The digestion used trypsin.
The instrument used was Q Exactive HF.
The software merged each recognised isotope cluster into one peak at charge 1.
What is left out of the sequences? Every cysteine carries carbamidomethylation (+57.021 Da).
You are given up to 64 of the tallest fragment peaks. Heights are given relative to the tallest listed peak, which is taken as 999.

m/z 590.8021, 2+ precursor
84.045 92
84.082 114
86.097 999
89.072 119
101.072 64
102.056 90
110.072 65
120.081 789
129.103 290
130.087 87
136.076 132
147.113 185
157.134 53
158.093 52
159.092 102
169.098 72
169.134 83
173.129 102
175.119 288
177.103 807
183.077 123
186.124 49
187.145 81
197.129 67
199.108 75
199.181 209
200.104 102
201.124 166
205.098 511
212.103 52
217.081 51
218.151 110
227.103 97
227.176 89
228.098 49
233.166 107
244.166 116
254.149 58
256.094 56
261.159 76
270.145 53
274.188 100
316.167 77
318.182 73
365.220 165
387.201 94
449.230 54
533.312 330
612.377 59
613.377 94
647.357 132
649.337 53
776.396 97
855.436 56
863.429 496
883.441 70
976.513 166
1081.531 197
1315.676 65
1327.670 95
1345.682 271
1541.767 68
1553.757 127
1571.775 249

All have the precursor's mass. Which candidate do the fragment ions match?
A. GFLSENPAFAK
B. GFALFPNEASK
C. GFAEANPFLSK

GFLSENPAFAK, listed as A. How many b and y ions match? 10 for A, 3 for B and 3 for C.

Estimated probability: 99%
Annotation: y1+ (147.113) | y2+ (218.151) | y3+ (365.220) | y5+ (533.312) | y6+ (647.357) | y7+ (776.396) | y8+ (863.429) | y9+ (976.513) | b2+ (205.098) | b3+ (318.182) | y1-H2O+ (129.103) | y1-NH3+ (130.087) | y2-NH3+ (201.124) | b4-H2O+ (387.201) | a2+ (177.103) | PA internal (169.098) | NP internal (212.103) | SE internal (217.081) | FL-CO internal (233.166) | FL internal (261.159) | PAF internal (316.167) | E-H2O immonium (84.045) | K-NH3 immonium (84.082) | L/I immonium (86.097) | E immonium (102.056) | F immonium (120.081)